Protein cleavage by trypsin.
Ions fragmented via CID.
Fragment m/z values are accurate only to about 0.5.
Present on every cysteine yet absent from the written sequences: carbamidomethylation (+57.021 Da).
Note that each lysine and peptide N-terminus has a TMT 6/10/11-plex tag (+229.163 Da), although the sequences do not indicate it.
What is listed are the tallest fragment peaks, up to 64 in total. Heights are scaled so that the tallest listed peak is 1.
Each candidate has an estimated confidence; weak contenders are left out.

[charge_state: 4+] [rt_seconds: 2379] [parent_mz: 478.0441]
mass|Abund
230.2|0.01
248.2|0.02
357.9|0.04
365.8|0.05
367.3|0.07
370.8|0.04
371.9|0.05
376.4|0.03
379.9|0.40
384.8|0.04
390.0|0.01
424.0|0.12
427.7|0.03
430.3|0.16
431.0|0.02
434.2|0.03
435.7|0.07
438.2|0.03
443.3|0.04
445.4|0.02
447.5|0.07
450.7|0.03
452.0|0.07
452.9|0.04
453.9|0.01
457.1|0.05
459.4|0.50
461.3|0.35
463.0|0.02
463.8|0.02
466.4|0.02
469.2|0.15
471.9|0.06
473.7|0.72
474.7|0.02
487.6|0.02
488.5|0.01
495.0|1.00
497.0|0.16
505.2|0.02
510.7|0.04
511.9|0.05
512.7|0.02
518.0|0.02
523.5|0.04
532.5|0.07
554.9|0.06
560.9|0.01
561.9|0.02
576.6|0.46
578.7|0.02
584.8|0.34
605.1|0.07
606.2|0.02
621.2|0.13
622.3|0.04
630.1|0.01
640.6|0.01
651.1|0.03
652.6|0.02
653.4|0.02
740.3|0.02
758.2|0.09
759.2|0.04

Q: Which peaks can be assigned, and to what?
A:
376.4 y1
424.0 y3++
459.4 y4++
495.0 y5++
576.6 y6++
430.3 y7+++
621.2 b3
379.9 b4++
461.3 b5++
497.0 b6++
473.7 precursor-H2O++++
622.3 b3 iso1

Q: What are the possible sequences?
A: YIDHYAAIKK 99%

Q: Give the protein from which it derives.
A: F-box only protein 3 (Fbxo3, Q9DC63), residues 89 to 98.

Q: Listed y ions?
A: y1, y3, y4, y5, y6 and y7.

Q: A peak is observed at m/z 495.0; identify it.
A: You are looking at y5++ at m/z 495.0, which corresponds to the last 5 residues (AAIKK), charge 2+.